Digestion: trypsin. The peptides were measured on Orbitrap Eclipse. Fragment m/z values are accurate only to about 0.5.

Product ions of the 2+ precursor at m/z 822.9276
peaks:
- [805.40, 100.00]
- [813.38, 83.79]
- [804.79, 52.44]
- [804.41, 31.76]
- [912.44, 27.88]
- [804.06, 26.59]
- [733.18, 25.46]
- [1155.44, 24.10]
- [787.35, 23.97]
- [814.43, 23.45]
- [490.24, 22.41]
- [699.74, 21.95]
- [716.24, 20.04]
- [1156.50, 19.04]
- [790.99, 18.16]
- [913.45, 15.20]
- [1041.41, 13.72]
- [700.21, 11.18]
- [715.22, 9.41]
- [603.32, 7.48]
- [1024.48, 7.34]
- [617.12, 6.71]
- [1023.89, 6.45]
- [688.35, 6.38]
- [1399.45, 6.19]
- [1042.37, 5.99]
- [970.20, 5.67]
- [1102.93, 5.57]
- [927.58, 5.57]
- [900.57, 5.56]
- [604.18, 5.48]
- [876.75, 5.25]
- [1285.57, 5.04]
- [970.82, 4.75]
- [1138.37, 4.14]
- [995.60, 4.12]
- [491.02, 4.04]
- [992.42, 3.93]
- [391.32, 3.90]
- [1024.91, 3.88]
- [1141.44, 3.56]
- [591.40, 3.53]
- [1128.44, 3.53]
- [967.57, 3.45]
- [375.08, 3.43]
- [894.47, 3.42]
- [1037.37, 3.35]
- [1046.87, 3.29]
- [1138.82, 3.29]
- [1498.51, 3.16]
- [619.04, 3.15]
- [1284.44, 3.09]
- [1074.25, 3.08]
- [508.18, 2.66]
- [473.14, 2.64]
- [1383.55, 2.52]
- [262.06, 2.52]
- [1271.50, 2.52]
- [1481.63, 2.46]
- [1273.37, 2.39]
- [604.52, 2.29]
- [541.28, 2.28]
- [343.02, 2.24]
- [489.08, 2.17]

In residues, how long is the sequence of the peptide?
The peptide is 14 residues long.

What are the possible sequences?
VFNENEVPLLDLDK
Assignment confidence: very high

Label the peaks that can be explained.
262.06 is y2; 343.02 is b3-H2O; 375.08 is y3; 490.24 is y4 or b4; 603.32 is y5; 699.74 is y12²⁺; 715.22 is b6-H2O; 716.24 is y6 or b6-NH3; 733.18 is b6; 813.38 is y7; 814.43 is y7 isotope; 894.47 is y8-H2O; 912.44 is y8; 913.45 is y8 isotope; 1041.41 is y9; 1155.44 is y10 or b10; 1284.44 is y11; 1383.55 is b12; 1481.63 is b13-NH3; 1498.51 is b13

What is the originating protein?
General transcription and DNA repair factor IIH subunit TFB2 (TFB2, Q02939), residues 51 to 64.